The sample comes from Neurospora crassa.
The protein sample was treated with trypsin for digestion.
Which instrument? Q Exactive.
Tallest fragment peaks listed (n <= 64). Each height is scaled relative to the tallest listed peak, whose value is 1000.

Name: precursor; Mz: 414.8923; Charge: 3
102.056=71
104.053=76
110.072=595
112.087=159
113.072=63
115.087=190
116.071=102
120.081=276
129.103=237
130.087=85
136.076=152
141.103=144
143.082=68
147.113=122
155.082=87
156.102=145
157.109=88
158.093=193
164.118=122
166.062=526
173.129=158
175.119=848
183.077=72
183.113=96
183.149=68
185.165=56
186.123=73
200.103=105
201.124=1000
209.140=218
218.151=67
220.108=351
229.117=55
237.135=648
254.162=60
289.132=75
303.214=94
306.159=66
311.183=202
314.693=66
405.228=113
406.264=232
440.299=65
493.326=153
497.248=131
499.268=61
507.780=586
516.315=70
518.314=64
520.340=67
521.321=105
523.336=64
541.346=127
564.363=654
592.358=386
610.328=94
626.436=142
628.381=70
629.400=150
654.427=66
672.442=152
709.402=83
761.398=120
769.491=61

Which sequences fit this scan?
DIPRNELVMR (confidence 99%)

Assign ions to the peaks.
* 175.119 = y1
* 306.159 = y2
* 405.228 = y3
* 518.314 = y4
* 761.398 = y6
* 507.780 = y8^2+
* 229.117 = b2
* 157.109 = y1-H2O
* 158.093 = y1-NH3
* 289.132 = y2-NH3
* 499.268 = y8-NH3^2+
* 201.124 = a2
* 497.248 = PRNE internal
* 610.328 = PRNEL internal
* 709.402 = PRNELV internal
* 102.056 = imm(E)
* 104.053 = imm(M)
* 112.087 = imm(R-NH3)

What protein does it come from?
Glucose-6-phosphate 1-dehydrogenase (NCU09111, Q7RV86), residues 366 to 375.

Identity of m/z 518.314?
Identity of m/z 518.314: y4 - the last 4 residues (LVMR), charge 1+.

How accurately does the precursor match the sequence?
The computed m/z is 414.8923; the error is therefore 0.0 ppm.

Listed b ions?
b2.